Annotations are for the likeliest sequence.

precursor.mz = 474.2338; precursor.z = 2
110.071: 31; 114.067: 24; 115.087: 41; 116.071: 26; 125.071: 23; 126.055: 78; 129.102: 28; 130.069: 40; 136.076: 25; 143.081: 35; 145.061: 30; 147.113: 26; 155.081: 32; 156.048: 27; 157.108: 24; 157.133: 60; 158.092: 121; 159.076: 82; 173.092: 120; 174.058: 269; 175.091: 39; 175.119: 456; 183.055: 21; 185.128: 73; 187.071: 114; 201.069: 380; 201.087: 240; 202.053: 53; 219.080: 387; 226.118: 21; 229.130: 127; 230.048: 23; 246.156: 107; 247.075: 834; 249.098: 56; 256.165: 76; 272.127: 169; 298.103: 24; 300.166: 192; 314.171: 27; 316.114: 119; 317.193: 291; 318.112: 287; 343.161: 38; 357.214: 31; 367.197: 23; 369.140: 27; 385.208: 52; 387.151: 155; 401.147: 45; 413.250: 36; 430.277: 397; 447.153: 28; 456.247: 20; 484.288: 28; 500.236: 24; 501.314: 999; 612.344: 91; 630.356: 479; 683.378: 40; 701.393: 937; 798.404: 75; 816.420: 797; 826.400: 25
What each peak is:
175.119 → y1
246.156 → y2
317.193 → y3
430.277 → y4
501.314 → y5
630.356 → y6
701.393 → y7
816.420 → y8
247.075 → b2
318.112 → b3
447.153 → b4
157.108 → y1-18
158.092 → y1-17
229.130 → y2-17
300.166 → y3-17
413.250 → y4-17
484.288 → y5-17
612.344 → y6-18
683.378 → y7-18
798.404 → y8-18
219.080 → a2
115.087 → int. AA-28
143.081 → int. AA
157.133 → int. AI-28
159.076 → int. DA-28
173.092 → int. AE-28
185.128 → int. AI
187.071 → int. DA
201.087 → int. AE
256.165 → int. AIA
298.103 → int. DAE-18
314.171 → int. EAI
316.114 → int. DAE
385.208 → int. AEAI
387.151 → int. DAEA
Proposed peptides:
- MDAEAIAAR (99%)
PTMs: none
Chemical formula: C38H66N12O14S
Theoretical neutral mass: 946.4542 Da
Error: -1.2 ppm
Intensity explained: 83%
Backbone bonds with an ion: 8 of 8
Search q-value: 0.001
Neutral mass: 946.453 Da
Order not shown by the fragments: none

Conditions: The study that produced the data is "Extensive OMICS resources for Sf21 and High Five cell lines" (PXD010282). Species in the dataset: Spodoptera frugiperda and Trichoplusia ni. The sample: strain: Sf21; material: cells; extract: tryptic peptides, high pH reversed-phase prefractionated; method: MaxQuant Andromeda peak list, HCD FTMS. Digestion protease: trypsin. Processing: isotope clusters collapsed and converted to charge 1; other peaks left as measured.